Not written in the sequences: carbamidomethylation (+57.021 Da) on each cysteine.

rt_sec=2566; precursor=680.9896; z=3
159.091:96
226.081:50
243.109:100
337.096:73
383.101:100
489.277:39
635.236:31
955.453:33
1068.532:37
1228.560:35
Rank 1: NQIGDWVCLAEHESNLR, 90%
Modifications: only the fixed ones; Molecular formula: C86H133N27O29S; Calculated monoisotopic mass: 2039.9483 Da; Error: -0.7 ppm; Backbone bonds with an ion: 5 of 16; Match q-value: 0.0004; From protein: lysozyme (A0A646QDT3); Residues: 40-56; Order taken from the database: N1-Q2, I3-V7, A10-E13, S14-R17
Fragment assignments: 159.09 = imm. W; 226.08 = b2-NH3; 243.11 = b2; 489.28 = y4; 955.45 = y8; 1068.53 = y9; 1228.56 = y10

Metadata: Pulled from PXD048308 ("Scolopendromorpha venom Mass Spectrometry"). The proteins had been digested by trypsin. Measurements were performed with Q Exactive HF as the instrument.